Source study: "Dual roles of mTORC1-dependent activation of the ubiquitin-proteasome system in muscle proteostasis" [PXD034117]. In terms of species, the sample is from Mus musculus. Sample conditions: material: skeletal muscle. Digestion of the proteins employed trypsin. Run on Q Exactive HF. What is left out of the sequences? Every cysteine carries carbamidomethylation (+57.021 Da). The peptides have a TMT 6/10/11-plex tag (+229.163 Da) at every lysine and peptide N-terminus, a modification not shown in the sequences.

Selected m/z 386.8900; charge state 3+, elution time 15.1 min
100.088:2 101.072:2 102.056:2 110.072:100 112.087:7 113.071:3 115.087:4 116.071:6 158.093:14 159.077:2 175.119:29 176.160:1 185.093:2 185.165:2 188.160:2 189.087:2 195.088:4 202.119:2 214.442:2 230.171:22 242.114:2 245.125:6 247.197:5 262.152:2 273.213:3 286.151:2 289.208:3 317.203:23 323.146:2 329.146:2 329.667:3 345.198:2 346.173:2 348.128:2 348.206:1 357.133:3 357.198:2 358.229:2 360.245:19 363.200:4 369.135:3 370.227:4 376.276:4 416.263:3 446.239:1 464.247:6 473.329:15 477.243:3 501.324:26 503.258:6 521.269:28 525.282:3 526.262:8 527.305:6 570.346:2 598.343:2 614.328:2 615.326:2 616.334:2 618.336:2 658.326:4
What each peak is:
175.12: y1 +R
262.15: y2 +S
363.20: y3 +T
464.25: y4 +T
521.27: y5 +G
658.33: y6 +H
329.67: y6(2+)
317.20: b1 +S
501.32: b3 +AI
348.21: b5(2+) +HG
158.09: y1-NH3
245.13: y2-NH3
346.17: y3-NH3
446.24: y4-H2O
503.26: y5-H2O
370.23: b2-H2O
289.21: a1
360.25: a2
473.33: a3
159.08: internal-GT
189.09: internal-TS
195.09: internal-HG
110.07: imm(H)
112.09: imm(R-NH3)
230.17: whole tag
Proposed peptide: SAIHGTTSR, 90%
PTMs: only the fixed ones | Formula: C45[13C]4H84N15[15N]O16 | Monoisotopic mass: 1157.6356 Da | Mass error: +10.9 ppm | Matched intensity: 78% | Protein: SUN domain-containing protein 1 (Sun1, Q9D666) | Taxon: Mus musculus | Precursor neutral mass: 1157.648 Da | Specificity: one end was not made by the enzyme | Order taken from the database: A2-I3